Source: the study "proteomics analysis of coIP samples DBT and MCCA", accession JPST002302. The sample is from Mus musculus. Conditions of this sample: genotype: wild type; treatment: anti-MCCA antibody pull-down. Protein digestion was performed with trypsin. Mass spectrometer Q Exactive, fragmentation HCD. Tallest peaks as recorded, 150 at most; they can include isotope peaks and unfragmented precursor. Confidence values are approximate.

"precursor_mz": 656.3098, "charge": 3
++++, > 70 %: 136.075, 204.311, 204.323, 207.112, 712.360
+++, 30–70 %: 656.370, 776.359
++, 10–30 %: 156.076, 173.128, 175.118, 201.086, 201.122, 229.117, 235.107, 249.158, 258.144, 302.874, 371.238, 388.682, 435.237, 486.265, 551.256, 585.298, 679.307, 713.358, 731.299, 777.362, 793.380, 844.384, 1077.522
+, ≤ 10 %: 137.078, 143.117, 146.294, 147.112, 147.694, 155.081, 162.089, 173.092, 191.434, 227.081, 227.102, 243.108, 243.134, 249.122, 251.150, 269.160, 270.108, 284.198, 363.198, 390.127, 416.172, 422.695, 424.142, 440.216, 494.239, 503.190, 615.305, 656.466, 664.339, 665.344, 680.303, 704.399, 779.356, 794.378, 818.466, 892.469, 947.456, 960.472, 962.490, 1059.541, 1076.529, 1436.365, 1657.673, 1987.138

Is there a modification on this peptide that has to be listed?
Yes. Reportable: oxidation on M15.

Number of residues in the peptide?
Its length is 16 residues.

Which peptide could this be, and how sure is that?
#1 VEMENQIYAIPEDIM(+15.99)R (99%)

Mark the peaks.
136.075 -> imm. Y | 137.078 -> imm. Y+i | 175.118 -> y1 | 201.122 -> a2 | 229.117 -> b2 | 371.238 -> y3-CH4SO | 388.682 -> y6²⁺ | 435.237 -> y3 | 486.265 -> y4-CH4SO | 503.190 -> internal MENQ | 615.305 -> y5-CH4SO | 679.307 -> y5 | 712.360 -> y6-CH4SO | 713.358 -> y6-CH4SO+i | 731.299 -> b6 | 776.359 -> y6 | 777.362 -> y6+i | 844.384 -> b7 | 960.472 -> y8 | 1059.541 -> y9-CH4SO